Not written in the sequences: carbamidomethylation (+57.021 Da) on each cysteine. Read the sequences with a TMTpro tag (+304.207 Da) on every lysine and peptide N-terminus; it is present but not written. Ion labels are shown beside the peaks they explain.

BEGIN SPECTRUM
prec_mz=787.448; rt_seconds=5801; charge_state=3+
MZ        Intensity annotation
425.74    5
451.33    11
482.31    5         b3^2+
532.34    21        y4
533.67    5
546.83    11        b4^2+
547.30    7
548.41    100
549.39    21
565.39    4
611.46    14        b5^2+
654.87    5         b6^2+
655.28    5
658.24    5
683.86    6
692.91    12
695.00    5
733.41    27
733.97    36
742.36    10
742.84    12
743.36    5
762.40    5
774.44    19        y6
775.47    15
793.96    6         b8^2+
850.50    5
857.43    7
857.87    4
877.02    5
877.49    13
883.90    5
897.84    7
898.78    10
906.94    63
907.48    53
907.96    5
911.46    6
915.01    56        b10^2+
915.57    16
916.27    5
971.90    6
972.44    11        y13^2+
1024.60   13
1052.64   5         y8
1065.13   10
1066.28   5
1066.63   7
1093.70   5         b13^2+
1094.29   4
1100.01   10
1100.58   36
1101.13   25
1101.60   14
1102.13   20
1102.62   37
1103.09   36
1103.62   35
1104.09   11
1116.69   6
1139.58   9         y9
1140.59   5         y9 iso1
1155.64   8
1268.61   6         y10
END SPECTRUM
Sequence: LKLEESYDLEPFLR
Est. probability: 0.99
Elemental formula: C97[13C]14H176N20[15N]4O31; Calculated mass: 2359.3284 Da; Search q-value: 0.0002; Protein: Serpin B8 (SERPINB8, P50452); Position in protein: 271-284; Observed mass: 2359.322 Da; Residues whose order the peaks leave open: K2-L3, Y7-D8, L9-E10, P11-L13

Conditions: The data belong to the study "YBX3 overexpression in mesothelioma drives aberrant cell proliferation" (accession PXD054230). This one is from Homo sapiens. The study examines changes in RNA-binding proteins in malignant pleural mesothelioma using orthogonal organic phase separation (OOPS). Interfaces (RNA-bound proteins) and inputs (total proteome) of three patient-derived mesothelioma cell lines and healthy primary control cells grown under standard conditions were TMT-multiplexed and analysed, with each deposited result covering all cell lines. The digestion used trypsin. These are CID spectra acquired on Orbitrap Fusion Lumos. Low-resolution MS/MS; allow 0.5 m/z on fragment masses.